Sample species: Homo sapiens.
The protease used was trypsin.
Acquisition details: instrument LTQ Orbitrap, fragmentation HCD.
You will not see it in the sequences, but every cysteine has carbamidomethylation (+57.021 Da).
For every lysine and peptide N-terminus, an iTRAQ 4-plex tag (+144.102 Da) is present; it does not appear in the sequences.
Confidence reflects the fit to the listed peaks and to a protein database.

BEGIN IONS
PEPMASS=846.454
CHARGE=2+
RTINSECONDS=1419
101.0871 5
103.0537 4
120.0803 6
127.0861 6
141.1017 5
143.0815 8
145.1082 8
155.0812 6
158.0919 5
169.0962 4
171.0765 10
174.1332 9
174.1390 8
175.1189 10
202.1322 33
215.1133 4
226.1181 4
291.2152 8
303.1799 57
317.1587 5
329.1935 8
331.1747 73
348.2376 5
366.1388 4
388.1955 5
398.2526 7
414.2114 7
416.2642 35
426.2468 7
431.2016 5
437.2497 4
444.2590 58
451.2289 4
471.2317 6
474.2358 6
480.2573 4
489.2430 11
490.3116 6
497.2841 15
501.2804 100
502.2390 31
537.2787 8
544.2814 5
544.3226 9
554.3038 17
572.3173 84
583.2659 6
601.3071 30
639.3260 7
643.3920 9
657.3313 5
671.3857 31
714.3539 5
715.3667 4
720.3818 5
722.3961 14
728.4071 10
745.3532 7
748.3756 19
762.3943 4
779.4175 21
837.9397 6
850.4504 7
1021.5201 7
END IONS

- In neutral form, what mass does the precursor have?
  Using (m/z − 1.00728) × 2, the mass is 1690.893 Da.

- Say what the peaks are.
    175.1189 y(1) +R
  329.1935 y(3) +GP
  497.2841 y(5) +PA
  554.3038 y(6) +G
  722.3961 y(8) +PA
  779.4175 y(9) +G
  850.4504 y(10) +A
  1021.5201 y(12) +GN
  202.1322 b(1) +G
  331.1747 b(2) +E
  444.2590 b(3) +I
  501.2804 b(4) +G
  572.3173 b(5) +A
  671.3857 b(6) +V
  728.4071 b(7) +G
  158.0919 y(1)-NH3
  480.2573 y(5)-NH3
  537.2787 y(6)-NH3
  762.3943 y(9)-NH3
  474.2358 y(11)-NH3^2
  426.2468 b(3)-H2O
  303.1799 a(2)
  416.2642 a(3)
  544.3226 a(5)
  643.3920 a(6)
  837.9397 precursor-NH3^2
  127.0861 int GP-CO
  141.1017 int PA-CO
  155.0812 int GP
  169.0962 int PA
  226.1181 int AGP
  451.2289 int PAGPAG
  145.1082 cleaved tag

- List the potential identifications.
  GEIGAVGNAGPAGPAGPR (99%)

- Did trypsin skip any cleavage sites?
  Zero missed sites.

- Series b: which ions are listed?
  b1, b2, b3, b4, b5, b6 and b7.

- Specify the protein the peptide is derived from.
  Collagen alpha-2(I) chain (COL1A2, P08123), residues 265 to 282.

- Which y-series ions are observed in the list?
  y1, y3, y5, y6, y8, y9, y10 and y12.